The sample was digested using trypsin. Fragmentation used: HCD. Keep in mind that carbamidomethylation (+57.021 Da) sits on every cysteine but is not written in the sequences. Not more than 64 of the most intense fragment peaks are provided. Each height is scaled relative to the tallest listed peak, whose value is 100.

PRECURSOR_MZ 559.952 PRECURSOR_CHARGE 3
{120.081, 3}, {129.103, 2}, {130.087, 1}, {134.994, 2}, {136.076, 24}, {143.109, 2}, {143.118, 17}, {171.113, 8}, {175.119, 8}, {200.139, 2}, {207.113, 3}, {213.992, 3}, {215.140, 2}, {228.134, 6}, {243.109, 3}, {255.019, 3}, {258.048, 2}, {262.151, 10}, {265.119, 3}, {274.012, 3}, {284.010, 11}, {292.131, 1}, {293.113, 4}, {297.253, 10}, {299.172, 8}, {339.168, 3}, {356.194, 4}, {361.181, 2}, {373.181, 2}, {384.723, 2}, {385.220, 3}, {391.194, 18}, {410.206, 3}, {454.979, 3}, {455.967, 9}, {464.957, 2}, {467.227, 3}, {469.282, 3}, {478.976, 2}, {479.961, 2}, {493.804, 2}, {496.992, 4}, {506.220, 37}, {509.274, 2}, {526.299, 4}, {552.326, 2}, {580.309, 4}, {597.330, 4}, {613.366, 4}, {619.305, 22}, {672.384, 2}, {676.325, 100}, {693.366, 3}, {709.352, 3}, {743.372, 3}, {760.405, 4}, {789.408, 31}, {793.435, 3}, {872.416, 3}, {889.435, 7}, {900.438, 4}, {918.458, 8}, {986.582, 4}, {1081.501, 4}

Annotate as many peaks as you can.
- 175.119: y1 +R
- 262.151: y2 +S
- 391.194: y3 +E
- 506.220: y4 +D
- 619.305: y5 +L
- 676.325: y6 +G
- 789.408: y7 +L
- 918.458: y8 +Q(deam)
- 171.113: b2 +GL
- 299.172: b3 +Q
- 526.299: b5 +NL
- 597.330: b6 +A
- 760.405: b7 +Y
- 889.435: b8 +Q(deam)
- 373.181: y3-H2O
- 900.438: y8-H2O
- 509.274: b5-NH3
- 580.309: b6-NH3
- 743.372: b7-NH3
- 872.416: b8-NH3
- 143.118: a2
- 200.139: internal NL-CO
- 228.134: internal NL
- 243.109: internal QN
- 265.119: internal YQ(deam)-CO
- 293.113: internal YQ(deam)
- 356.194: internal LQN
- 136.076: immonium Y

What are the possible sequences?
GLQNLAYQ(deam)LGLDESR [almost certain, 99%]

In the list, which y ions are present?
y1, y2, y3, y4, y5, y6, y7 and y8.